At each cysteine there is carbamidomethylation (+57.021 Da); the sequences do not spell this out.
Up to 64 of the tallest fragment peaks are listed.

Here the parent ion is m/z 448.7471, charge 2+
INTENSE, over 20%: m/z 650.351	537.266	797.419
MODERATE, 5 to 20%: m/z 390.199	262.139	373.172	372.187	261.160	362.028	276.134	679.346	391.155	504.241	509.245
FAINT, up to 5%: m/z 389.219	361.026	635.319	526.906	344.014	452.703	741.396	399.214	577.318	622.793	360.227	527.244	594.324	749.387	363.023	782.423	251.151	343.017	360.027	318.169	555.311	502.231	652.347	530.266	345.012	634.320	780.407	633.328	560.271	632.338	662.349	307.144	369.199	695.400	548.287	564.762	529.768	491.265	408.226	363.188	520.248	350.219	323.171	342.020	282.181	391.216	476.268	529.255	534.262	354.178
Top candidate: VFLFQDK
Match probability: 99%
Modified residues: none
Molecular formula: C44H65N9O11
Monoisotopic mass: 895.4804 Da
Share of listed intensity explained: 69%
Cleavages seen: 5 of 6
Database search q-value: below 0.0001
Neutral mass: 895.480 Da
Residues whose order the peaks leave open: D6-K7
Peak assignments: 650.351 -> y5 | 537.266 -> y4 | 797.419 -> y6 | 390.199 -> y3 | 262.139 -> y2 | 373.172 -> y3-NH3 | 372.187 -> y3-H2O | 261.160 -> internal FL | 276.134 -> internal FQ | 389.219 -> internal LFQ | 399.214 -> y6 2+ | 360.227 -> b3 | 633.328 -> y5-NH3 | 632.338 -> y5-H2O | 408.226 -> internal FLF

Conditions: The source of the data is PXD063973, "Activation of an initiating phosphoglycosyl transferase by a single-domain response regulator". The biological material was derived from Myxococcus xanthus DK 1622. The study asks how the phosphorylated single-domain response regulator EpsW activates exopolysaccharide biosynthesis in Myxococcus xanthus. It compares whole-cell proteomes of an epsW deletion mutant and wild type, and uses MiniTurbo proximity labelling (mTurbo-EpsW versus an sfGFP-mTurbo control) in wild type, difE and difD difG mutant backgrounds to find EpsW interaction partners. The sample: strain: DK1622 background; material: cells. The protease here was trypsin. Mass spectrometer: Orbitrap Exploris 480. Fragmentation method: HCD.